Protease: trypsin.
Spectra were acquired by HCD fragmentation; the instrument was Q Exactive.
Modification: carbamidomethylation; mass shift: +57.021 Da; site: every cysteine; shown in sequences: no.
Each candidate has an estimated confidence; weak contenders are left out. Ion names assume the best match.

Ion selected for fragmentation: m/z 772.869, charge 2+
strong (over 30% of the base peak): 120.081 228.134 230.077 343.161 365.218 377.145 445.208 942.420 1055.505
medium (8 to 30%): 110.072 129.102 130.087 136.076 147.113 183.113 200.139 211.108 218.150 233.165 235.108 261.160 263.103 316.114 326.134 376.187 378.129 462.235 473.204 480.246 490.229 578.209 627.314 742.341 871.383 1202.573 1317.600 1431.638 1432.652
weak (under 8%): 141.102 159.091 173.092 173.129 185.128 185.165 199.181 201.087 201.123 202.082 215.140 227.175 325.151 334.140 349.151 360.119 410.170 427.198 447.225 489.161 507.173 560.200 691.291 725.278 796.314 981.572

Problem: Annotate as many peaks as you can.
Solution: 147.113 [y1] | 218.150 [y2] | 365.218 [y3] | 480.246 [y4] | 627.314 [y5] | 742.341 [y6] | 871.383 [y7] | 942.420 [y8] | 1055.505 [y9] | 1202.573 [y10] | 1317.600 [y11] | 1431.638 [y12] | 228.134 [b2] | 343.161 [b3] | 490.229 [b4] | 129.102 [y1-H2O] | 130.087 [y1-NH3] | 201.123 [y2-NH3] | 462.235 [y4-H2O] | 211.108 [b2-NH3] | 325.151 [b3-H2O] | 326.134 [b3-NH3] | 473.204 [b4-NH3] | 200.139 [a2] | 173.092 [internal AE-CO] | 185.128 [internal IA] | 201.087 [internal AE] | 202.082 [internal ND-CO] | 230.077 [internal ND] | 233.165 [internal FI-CO] | 235.108 [internal DF-CO] | 261.160 [internal FI] | 263.103 [internal DF] | 316.114 [internal AED] | 334.140 [internal DFA] | 376.187 [internal DFI] | 377.145 [internal NDF] | 378.129 [internal DFD] | 410.170 [internal FDF] | 447.225 [internal DFIA] | 507.173 [internal EDFD] | 120.081 [immonium F] | 1432.652 [y12 M+1]

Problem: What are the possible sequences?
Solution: INDFIAEDFDFAK
Match confidence: confident, 99%

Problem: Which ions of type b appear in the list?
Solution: b2, b3 and b4.

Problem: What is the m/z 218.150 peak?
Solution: m/z 218.150 is y2: the last 2 residues (AK), charge 1+.